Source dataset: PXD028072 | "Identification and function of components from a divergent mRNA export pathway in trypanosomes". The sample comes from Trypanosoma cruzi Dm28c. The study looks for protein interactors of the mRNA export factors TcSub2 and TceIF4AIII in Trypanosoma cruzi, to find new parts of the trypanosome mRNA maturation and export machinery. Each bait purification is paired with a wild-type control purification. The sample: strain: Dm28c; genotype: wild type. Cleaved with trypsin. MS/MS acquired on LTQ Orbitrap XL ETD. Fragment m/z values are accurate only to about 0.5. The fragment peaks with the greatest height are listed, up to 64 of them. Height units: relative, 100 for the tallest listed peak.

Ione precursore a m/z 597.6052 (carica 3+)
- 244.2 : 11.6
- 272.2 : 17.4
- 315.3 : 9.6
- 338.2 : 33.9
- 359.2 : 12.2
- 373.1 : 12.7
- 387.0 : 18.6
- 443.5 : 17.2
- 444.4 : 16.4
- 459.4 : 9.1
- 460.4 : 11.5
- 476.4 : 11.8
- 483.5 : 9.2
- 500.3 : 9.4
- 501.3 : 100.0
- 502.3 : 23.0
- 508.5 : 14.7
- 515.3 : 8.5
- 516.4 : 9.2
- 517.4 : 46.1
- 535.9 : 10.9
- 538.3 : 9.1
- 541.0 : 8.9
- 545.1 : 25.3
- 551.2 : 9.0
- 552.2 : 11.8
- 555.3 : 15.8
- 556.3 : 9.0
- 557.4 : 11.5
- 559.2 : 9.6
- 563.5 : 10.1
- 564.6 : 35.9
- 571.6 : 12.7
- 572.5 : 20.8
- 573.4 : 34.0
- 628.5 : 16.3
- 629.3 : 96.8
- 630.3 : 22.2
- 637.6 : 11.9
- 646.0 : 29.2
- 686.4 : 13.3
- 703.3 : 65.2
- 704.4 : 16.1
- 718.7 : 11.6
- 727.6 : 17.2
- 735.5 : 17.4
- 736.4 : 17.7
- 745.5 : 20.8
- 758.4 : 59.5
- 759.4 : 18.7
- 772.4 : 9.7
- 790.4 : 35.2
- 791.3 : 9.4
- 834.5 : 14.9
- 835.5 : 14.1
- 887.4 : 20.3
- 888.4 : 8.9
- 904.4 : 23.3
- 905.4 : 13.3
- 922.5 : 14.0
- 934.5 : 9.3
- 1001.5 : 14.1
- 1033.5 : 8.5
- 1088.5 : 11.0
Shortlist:
#1 KDMTNLSNEEQYYR (near certain, 99%)
Backbone bonds with an ion: 8 of 13 | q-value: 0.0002 | Protein's organism: Trypanosoma cruzi | Order not shown by the fragments: K1-D2, M3-L6, Y13-R14
Identified fragments:
  501.3 y3+
  629.3 y4+
  703.3 b6+
  758.4 y5+
  517.4 b9++
  790.4 b7+
  338.2 y2+
  646.0 b11++
  904.4 b8+
  502.3 y3+ isotope
  630.3 y4+ isotope
  887.4 y6+
  759.4 y5+ isotope
  727.6 b12++
  704.4 b6+ isotope
  1001.5 y7+
  905.4 b8+ isotope
  244.2 b2+
  1088.5 y8+
  772.4 b7-H2O+
  315.3 y4++
  791.3 b7+ isotope
  888.4 y6+ isotope
  1033.5 b9+